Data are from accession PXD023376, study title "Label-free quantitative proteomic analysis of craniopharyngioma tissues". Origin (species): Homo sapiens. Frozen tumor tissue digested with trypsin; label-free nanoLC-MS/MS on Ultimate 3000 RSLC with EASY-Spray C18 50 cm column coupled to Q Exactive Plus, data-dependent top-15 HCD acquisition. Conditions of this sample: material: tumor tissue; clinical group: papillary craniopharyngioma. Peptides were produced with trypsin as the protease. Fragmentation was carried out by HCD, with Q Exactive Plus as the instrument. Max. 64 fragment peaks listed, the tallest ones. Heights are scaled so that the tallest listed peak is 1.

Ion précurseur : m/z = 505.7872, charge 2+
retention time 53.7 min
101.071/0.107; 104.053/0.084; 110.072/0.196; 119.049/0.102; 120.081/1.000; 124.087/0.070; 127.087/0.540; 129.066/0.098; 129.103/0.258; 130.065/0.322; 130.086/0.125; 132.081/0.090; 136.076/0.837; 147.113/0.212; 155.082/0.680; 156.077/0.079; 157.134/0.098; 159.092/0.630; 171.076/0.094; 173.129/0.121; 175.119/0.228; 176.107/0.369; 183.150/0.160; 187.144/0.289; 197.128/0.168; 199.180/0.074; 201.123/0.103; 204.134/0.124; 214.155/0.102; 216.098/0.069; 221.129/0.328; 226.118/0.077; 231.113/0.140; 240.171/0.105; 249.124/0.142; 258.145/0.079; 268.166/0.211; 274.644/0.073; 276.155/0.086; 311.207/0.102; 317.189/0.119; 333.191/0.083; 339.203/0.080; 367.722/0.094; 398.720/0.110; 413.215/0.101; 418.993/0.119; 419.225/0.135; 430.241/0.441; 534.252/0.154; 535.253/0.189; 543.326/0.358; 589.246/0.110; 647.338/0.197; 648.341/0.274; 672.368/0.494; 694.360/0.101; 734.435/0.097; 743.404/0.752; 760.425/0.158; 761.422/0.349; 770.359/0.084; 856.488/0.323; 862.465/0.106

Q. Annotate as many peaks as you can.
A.
y1 175.119
y3 333.191
y4 430.241
y5 543.326
y6 672.368
y7 743.404
y8 856.488
b2 155.082
b3 268.166
b4 339.203
y4-NH3 413.215
a2 127.087
a3 240.171
a4 311.207

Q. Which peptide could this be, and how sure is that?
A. GPLAELPSAR (99%)
Looks chimeric with: FTILDSQGK, 2+, precursor 504.77. Ions: y1 147.113, y2 204.134, b2 249.124, y4 419.225, y5 534.252, y6 647.338, y7 760.425